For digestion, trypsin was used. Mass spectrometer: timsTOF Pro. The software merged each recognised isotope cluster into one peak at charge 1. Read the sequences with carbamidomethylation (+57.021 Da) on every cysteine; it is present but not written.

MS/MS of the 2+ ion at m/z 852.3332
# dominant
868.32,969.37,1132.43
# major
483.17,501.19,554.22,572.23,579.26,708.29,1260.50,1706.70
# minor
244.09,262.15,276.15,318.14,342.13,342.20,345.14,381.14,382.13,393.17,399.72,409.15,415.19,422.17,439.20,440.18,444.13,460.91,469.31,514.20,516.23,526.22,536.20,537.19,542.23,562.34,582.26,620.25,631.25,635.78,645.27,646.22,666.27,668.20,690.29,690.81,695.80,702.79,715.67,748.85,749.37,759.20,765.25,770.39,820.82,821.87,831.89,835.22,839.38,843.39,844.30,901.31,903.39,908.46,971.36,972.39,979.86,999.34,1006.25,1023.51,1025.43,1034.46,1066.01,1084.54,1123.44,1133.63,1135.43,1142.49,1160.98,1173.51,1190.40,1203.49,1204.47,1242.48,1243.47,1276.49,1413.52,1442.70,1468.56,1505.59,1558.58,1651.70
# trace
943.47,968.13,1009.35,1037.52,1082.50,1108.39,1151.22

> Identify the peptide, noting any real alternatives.
EADQGAYTCEAMN(deam)SR
P(correct): 95%
Could also be: none

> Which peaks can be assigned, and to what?
int DQ at 244.09 | y_2 at 262.15 | int GAYT at 393.17 | b_5-H2O at 483.17 | b_5 at 501.19 | b_6-H2O at 554.22 | b_6 at 572.23 | y_5 at 579.26 | y_6-H2O at 690.29 | y_6 at 708.29 | y_7 at 868.32 | y_8 at 969.37 | b_10-NH3 at 1108.39 | y_9 at 1132.43 | y_10 at 1203.49 | y_11-H2O at 1242.48 | y_11-NH3 at 1243.47 | y_11 at 1260.50

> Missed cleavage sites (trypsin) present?
No, none.

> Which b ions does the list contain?
b5 and b6.

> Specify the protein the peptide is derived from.
Basement membrane-specific heparan sulfate proteoglycan core protein (Hspg2, Q05793), residues 471 to 485.

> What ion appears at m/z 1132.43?
m/z 1132.43 is assigned as y_9, that is, the last 9 residues (YTCEAMNSR), charge 1+.